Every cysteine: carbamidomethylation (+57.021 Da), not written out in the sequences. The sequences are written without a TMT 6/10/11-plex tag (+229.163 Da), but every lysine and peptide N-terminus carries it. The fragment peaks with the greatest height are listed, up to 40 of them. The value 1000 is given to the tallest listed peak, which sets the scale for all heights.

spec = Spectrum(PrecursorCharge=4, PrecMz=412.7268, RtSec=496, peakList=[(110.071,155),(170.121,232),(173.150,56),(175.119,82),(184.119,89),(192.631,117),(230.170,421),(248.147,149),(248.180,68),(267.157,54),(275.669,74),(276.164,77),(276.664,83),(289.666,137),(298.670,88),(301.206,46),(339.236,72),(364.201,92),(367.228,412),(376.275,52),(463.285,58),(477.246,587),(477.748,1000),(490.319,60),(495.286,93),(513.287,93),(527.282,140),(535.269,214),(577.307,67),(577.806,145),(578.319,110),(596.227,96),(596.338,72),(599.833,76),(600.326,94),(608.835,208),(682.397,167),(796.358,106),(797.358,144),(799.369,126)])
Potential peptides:
1) HQTKCSICR (good)
Mods: only the fixed ones
Formula: C62[13C]8H120N20[15N]2O19S2
Calculated mass: 1646.8751 Da
Mass error: +1.8 ppm
Matched intensity: 35%
Cleavages seen: 5 of 8
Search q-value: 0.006
Protein match: Dystrophin-related protein 2 (DRP2, Q13474)
Protein positions: 606-614
Species: Homo sapiens
Marked peaks:
y1: 175.119
y4: 535.269
y7++: 577.307
b1: 367.228
b1++: 184.119
b2: 495.286
b2++: 248.147
b3: 596.338
b3++: 298.670
b3-H2O: 578.319
b3-H2O++: 289.666
a1: 339.236
immonium H: 110.071
cleaved tag: 230.170

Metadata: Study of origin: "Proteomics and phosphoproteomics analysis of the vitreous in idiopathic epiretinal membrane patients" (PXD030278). The specimen is from Homo sapiens. The sample: material: vitreous humor. Digestion: trypsin. These are HCD spectra acquired on Orbitrap Exploris 480.